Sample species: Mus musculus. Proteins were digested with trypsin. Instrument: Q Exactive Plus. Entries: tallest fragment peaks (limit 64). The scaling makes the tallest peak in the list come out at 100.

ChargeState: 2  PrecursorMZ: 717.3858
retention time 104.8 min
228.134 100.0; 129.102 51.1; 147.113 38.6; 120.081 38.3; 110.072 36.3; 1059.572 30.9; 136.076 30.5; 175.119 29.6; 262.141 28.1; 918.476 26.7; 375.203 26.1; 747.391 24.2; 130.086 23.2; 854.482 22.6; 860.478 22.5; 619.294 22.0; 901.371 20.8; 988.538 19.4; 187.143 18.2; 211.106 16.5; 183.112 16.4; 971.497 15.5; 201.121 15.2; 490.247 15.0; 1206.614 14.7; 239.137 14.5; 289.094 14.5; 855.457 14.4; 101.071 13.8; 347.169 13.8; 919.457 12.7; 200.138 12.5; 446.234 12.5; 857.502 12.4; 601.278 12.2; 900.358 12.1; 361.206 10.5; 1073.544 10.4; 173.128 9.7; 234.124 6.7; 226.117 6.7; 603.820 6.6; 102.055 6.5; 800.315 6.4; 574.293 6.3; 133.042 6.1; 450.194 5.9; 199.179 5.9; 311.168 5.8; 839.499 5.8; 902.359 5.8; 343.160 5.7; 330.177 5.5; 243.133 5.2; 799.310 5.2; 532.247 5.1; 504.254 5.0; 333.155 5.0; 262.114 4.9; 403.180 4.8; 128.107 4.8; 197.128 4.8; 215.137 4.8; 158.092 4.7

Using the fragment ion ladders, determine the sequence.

The precursor m/z of 717.3858 at charge 2+ translates to a neutral mass of 1432.757 Da.

The y ions, taken from the C-terminus, build up from water plus a proton (19.018):
y1 147.113: +128.095 = K
y2 262.141: +115.028 = D
y3 361.206: +99.065 = V
y4 490.247: +129.041 = E
y5 619.294: +129.047 = E
y6 747.391: +128.097 = K
y7 860.478: +113.087 = L/I
y8 988.538: +128.060 = Q
y9 1059.572: +71.034 = A
MH+ - last y ion: 374.19 = a stretch that the mass alone does not identify

b-ion ladder, read starting at the N-terminus, from a single proton (1.007):
b2 228.134: +227.127 = a gap that may be A + R, or L/I + N, or Q + V (this step gives no order)
b3 375.203: +147.069 = F
b4 446.234: +71.031 = A
b5 574.293: +128.059 = Q
b 1073.544: +499.251 = a stretch that the mass alone does not identify
Last b ion to whole peptide (MH+, less water): 342.21 = a stretch that the mass alone does not identify

Partial sequence: [227.127 Da]FAQLKEEVDK. Leu and Ile weigh the same, so both are written L.

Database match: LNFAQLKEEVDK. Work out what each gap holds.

227.127 = LN (calculated 227.127)
The peptide's calculated mass is 1432.756 Da.

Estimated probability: 0.99
Annotation:
101.071 → imm(Q)
102.055 → imm(E)
120.081 → imm(F)
129.102 → y1-H2O
130.086 → y1-NH3
147.113 → y1
200.138 → a2
211.106 → b2-NH3
228.134 → b2
262.141 → y2
333.155 → internal-NFA
347.169 → internal-FAQ
361.206 → y3
375.203 → b3
446.234 → b4
490.247 → y4
574.293 → b5
601.278 → y5-H2O
603.820 → y10++
619.294 → y5
747.391 → y6
860.478 → y7
971.497 → y8-NH3
988.538 → y8
1059.572 → y9
1073.544 → b9
1206.614 → y10